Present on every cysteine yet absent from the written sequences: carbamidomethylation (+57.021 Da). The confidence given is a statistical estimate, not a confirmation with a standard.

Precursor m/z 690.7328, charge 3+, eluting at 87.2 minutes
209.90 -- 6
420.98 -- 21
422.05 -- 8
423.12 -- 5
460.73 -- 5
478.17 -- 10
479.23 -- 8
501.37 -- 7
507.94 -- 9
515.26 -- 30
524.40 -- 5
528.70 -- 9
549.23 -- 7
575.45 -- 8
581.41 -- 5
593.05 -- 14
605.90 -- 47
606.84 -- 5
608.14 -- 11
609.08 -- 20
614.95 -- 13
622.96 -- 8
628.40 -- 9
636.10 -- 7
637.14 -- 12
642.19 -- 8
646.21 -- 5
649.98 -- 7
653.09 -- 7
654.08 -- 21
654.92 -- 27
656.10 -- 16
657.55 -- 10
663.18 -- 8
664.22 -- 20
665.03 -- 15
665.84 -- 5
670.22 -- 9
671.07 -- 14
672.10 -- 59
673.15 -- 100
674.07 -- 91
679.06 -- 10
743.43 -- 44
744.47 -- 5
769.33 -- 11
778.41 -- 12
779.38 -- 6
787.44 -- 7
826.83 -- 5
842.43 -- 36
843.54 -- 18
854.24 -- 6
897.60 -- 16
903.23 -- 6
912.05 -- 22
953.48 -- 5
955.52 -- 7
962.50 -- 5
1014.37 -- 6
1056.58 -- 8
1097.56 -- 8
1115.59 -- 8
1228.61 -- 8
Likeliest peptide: IYSPNVLNITLVDLPGITK - 0.99
PTMs: none; Molecular formula: C96H160N22O28; Precursor error: -0.3 ppm; Intensity explained: 40%; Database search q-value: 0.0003; Precursor neutral mass: 2069.177 Da; Order not shown by the fragments: I1-Y2, P4-L7, N8-I9, G16-I17
Peak annotations: y9²⁺ at 478.17, b9²⁺ at 507.94, y5 at 515.26, y10²⁺ at 528.70, b10-H2O²⁺ at 549.23, b11-H2O²⁺ at 605.90, b11²⁺ at 614.95, y6 at 628.40, b12²⁺ at 664.22, y7 at 743.43, y7 iso1 at 744.47, b7-H2O or b14-H2O²⁺ at 769.33, b14²⁺ at 778.41, b7 at 787.44, b15²⁺ at 826.83, y8 at 842.43, y8 iso1 at 843.54, y16²⁺ at 854.24, y17²⁺ at 897.60, b17²⁺ at 912.05, b18-H2O²⁺ at 953.48, y9 at 955.52, b18²⁺ at 962.50, b9 at 1014.37, y10 at 1056.58, b10-H2O at 1097.56, b10 at 1115.59, b11 at 1228.61

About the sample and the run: For digestion, trypsin was used. For these spectra the fragmentation method was CID. Fragment masses are of low resolution, good to about 0.5 m/z.